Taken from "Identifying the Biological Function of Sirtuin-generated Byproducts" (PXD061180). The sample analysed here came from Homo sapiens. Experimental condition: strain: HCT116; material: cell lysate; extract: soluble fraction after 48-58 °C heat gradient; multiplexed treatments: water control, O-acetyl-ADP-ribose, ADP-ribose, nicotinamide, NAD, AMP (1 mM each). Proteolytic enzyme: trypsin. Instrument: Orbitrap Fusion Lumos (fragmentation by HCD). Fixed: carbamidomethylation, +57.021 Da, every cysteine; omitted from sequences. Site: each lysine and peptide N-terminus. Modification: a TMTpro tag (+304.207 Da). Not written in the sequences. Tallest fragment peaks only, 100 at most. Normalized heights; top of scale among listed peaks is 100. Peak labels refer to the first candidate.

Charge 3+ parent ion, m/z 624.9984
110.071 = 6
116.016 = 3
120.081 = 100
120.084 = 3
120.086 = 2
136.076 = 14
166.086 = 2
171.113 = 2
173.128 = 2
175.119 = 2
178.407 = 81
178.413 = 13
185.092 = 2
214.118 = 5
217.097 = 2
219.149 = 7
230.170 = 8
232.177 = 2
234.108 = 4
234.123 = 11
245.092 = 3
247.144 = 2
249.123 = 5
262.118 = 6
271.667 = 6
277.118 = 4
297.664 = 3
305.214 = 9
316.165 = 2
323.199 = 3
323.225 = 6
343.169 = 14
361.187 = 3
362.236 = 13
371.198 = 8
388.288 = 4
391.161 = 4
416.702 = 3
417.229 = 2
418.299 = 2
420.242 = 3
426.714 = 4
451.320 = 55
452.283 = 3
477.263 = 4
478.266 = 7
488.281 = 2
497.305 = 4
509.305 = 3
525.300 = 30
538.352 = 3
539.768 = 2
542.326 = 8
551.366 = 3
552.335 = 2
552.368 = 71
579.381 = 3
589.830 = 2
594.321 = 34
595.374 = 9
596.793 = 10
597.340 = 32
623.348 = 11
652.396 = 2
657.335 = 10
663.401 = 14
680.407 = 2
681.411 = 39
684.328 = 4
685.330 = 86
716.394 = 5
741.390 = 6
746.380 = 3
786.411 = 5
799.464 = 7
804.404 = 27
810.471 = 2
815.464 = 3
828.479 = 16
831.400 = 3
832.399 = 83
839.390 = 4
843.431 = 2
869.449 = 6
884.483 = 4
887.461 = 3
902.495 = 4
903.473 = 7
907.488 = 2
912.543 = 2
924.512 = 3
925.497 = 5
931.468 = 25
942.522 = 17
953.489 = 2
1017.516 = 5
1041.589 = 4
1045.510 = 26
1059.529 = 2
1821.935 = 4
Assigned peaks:
* 120.08 = F immonium
* 136.08 = Y immonium
* 214.12 = int(VN)
* 219.15 = int(FV-CO)
* 234.12 = int(NF-CO)
* 247.14 = int(FV)
* 249.12 = int(FE-CO)
* 262.12 = int(NF)
* 277.12 = int(FE)
* 305.21 = intact tag
* 361.19 = int(FVN)
* 362.24 = b1
* 391.16 = int(NFE)
* 451.32 = y1
* 497.31 = a2
* 525.30 = b2
* 552.37 = y2
* 657.34 = a3
* 663.40 = y3-H2O
* 681.41 = y3
* 685.33 = b3
* 804.40 = a4
* 810.47 = y4-H2O
* 828.48 = y4
* 832.40 = b4
* 903.47 = a5
* 924.51 = y5-H2O
* 925.50 = y5-NH3
* 931.47 = b5
* 942.52 = y5
* 1017.52 = a6
* 1041.59 = y6
* 1045.51 = b6
Candidate sequences:
#1 GYCFVNFETK [secure, 99%]
Molecular formula: C74[13C]14H131N15[15N]4O23S
Theoretical neutral mass: 1871.9737 Da
Mass error: -0.2 ppm
Protein: Probable RNA-binding protein 18 (RBM18, Q96H35)
Position in protein: 70-79
Observed mass: 1871.973 Da